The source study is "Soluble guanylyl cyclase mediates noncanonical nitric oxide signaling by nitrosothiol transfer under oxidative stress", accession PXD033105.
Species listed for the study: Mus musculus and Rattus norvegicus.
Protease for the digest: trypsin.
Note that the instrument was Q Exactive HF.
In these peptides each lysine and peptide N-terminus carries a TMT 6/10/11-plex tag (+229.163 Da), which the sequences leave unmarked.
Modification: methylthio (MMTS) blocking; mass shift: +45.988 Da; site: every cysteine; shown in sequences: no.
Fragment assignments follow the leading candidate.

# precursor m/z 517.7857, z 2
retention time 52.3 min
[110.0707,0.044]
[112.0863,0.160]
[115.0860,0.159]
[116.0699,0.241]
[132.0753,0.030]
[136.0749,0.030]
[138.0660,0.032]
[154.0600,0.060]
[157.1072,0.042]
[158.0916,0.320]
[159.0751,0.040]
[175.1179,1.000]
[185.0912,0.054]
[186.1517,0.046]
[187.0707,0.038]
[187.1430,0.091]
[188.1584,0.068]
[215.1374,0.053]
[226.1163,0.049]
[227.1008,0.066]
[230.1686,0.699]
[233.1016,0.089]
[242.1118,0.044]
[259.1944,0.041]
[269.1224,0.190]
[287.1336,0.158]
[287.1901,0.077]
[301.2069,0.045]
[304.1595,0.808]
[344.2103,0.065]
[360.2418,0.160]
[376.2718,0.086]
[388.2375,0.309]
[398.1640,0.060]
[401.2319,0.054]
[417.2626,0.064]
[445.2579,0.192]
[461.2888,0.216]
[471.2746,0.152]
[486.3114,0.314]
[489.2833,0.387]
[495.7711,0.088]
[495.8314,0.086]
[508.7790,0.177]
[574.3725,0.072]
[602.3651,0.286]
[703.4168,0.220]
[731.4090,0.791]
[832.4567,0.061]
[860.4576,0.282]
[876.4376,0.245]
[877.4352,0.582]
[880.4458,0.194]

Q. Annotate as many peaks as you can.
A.
175.1179: y1+ +R
304.1595: y2+ +E
287.1901: b1+ +G
388.2375: b2+ +T
489.2833: b3+ +T
602.3651: b4+ +L
731.4090: b5+ +E
860.4576: b6+ +E
157.1072: y1-H2O+
158.0916: y1-NH3+
287.1336: y2-NH3+
471.2746: b3-H2O+
259.1944: a1+
360.2418: a2+
461.2888: a3+
574.3725: a4+
703.4168: a5+
832.4567: a6+
508.7790: prec-H2O++
187.1430: internal-TL-CO
215.1374: internal-TL
112.0863: immonium R-NH3
230.1686: tag ion

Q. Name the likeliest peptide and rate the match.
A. GTTLEER, 98%

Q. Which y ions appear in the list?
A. y1 and y2.

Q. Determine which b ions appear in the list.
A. b1, b2, b3, b4, b5 and b6.

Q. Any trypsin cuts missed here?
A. No missed sites.

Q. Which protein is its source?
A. Collagen type XII alpha 1 chain (Col12a1, A0A0G2KAJ7, Rattus norvegicus), residues 899 to 905.